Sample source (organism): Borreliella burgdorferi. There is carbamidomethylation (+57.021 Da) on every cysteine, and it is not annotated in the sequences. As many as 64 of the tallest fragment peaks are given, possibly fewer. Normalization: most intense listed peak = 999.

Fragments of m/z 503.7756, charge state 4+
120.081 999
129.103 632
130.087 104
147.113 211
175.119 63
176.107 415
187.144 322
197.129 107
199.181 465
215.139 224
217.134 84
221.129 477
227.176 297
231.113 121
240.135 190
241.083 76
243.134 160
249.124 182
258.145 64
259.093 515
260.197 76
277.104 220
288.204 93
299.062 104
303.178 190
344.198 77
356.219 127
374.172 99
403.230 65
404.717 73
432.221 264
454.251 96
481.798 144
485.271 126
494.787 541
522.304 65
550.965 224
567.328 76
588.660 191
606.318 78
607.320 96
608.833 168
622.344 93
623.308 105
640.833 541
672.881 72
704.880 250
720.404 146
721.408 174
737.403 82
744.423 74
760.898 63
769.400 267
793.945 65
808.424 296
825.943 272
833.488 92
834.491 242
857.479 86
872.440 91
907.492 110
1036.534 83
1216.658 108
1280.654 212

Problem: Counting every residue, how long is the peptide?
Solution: The peptide has 17 residues.

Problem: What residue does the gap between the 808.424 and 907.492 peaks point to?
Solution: That is a gap of 99.068, so it matches valine (V) (residue mass 99.068).

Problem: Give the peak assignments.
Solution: Imm-F at 120.081, y1-H2O at 129.103, y1-NH3 at 130.087, y1 at 147.113, internal TL-CO at 187.144, internal TL-H2O at 197.129, internal LL-CO at 199.181, internal TL at 215.139, a2 at 221.129, internal LL at 227.176, b2-H2O at 231.113, internal EK-H2O at 240.135, internal LE at 243.134, b2 at 249.124, internal EK at 258.145, y2 at 260.197, b3-H2O at 344.198, internal LLE at 356.219, internal PFE at 374.172, y7^2 at 404.717, y8^2 at 454.251, y14^3 at 550.965, y15^3 at 588.660, y11-CH4SO^2 at 608.833, y16^3 at 622.344, y5 at 623.308, y11^2 at 640.833, y12-CH4SO^2 at 672.881, y12^2 at 704.880, y13-CH4SO^2 at 737.403, y7-CH4SO at 744.423, y13^2 at 769.400, y14-CH4SO^2 at 793.945, y7 at 808.424, y14^2 at 825.943, y8 at 907.492, y9 at 1036.534, y11-CH4SO at 1216.658, y11 at 1280.654

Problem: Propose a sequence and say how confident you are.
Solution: FTLLEKPFEVGKEM(ox)SIK
Confidence in the match: very high, 99%

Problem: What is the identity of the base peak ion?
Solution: m/z 120.081 = Imm-F; the immonium ion of phenylalanine.